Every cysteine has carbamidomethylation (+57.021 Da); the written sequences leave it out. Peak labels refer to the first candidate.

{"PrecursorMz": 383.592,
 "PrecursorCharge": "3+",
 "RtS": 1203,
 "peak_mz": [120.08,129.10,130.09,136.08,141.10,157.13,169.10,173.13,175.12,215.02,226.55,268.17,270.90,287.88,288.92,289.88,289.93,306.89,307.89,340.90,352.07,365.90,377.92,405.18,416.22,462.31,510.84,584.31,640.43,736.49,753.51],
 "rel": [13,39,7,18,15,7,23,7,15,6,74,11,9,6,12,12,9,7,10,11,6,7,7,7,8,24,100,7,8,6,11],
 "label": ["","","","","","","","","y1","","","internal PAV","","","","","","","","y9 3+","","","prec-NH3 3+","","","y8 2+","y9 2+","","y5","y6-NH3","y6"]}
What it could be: {"KPAVLIVRPR": "almost certain"}
Modified residues: none; Theoretical neutral mass: 1147.7553 Da; Share of listed intensity explained: 38%; Bond coverage: 5 of 9; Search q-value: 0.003; Order taken from the database: A3-V4, I6-P9

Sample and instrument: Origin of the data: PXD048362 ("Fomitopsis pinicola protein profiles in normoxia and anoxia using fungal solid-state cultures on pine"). The analysed material came from Fomitopsis pinicola. Digestion enzyme: trypsin. Instrument = Orbitrap Exploris 480.